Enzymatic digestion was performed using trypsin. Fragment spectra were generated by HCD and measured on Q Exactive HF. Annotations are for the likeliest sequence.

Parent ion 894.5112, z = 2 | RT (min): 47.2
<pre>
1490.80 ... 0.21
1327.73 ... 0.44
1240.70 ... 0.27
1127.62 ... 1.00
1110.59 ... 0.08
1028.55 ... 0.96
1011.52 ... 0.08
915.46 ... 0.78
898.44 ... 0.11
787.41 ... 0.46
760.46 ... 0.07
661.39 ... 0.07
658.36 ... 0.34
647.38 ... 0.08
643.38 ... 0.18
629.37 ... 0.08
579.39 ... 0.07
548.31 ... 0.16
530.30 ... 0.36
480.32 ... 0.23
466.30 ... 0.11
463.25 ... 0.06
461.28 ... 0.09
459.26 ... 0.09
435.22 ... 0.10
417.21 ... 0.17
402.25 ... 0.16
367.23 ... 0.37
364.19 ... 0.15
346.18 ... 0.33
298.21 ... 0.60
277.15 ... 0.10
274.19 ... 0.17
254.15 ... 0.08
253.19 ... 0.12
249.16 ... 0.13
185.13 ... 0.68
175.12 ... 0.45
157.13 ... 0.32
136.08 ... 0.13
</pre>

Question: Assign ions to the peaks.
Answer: 175.12 is y1 +R, 274.19 is y2 +V, 402.25 is y3 +Q, 530.30 is y4 +Q, 658.36 is y5 +Q, 787.41 is y6 +E, 915.46 is y7 +Q, 1028.55 is y8 +L, 1127.62 is y9 +V, 1240.70 is y10 +I, 1327.73 is y11 +S, 1490.80 is y12 +Y, 185.13 is b2 +AI, 298.21 is b3 +I, 461.28 is b4 +Y, 548.31 is b5 +S, 661.39 is b6 +I, 760.46 is b7 +V, 898.44 is y7-NH3, 1011.52 is y8-NH3, 1110.59 is y9-NH3, 643.38 is b6-H2O, 157.13 is a2, 249.16 is int(IY-CO), 277.15 is int(IY), 346.18 is int(IYS-H2O), 364.19 is int(IYS), 463.25 is int(YSIV), 136.08 is immonium Y

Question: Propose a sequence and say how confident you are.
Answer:
#1 AIIYSIVLQEQQQVR (prob. 99%)